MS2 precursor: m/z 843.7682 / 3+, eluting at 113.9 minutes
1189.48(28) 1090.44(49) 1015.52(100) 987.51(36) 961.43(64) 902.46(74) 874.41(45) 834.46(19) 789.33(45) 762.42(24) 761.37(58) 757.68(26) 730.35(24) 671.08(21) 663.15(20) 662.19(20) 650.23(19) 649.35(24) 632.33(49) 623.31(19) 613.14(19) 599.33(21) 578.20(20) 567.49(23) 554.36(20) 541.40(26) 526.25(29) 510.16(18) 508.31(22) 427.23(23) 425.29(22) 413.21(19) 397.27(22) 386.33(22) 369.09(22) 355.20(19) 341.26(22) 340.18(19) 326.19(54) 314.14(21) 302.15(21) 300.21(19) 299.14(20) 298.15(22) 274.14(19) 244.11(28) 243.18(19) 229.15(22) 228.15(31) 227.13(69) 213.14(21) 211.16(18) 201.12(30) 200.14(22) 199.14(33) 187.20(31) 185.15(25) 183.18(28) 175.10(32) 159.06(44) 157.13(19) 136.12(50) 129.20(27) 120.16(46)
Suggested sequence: RNFNLSGLLPEVVESIEEQAER [0.99]
PTMs: none
Molecular formula: C109H177N31O38
Bonds covered: 11 of 21
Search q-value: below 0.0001
Order not fixed by the main ion series: R1-N2, F3-G7, P10-V12, E18-E21
Peak labels: [(120.16, "imm F"), (136.12, "b2++"), (157.13, "y1-H2O+"), (175.10, "y1+"), (243.18, "a2+"), (508.31, "b9++"), (632.33, "y5+"), (671.08, "b12++"), (761.37, "y6+"), (762.42, "y6+ iso1"), (789.33, "b7+"), (874.41, "y7+"), (902.46, "b8+"), (961.43, "y8+"), (987.51, "a9+"), (1015.52, "b9+"), (1090.44, "y9+"), (1189.48, "y10+")]

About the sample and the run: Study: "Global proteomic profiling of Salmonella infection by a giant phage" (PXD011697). Species: Salmonella phage SPN3US. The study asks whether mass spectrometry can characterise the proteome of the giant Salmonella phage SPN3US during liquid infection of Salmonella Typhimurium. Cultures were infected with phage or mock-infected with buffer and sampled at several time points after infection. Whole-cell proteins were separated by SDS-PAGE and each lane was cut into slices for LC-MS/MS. Conditions of this sample: material: cells; medium: M9CA medium with glucose. enzyme=trypsin. Which instrument? Orbitrap Fusion Lumos. MS2 resolution: low (0.5 m/z tolerance).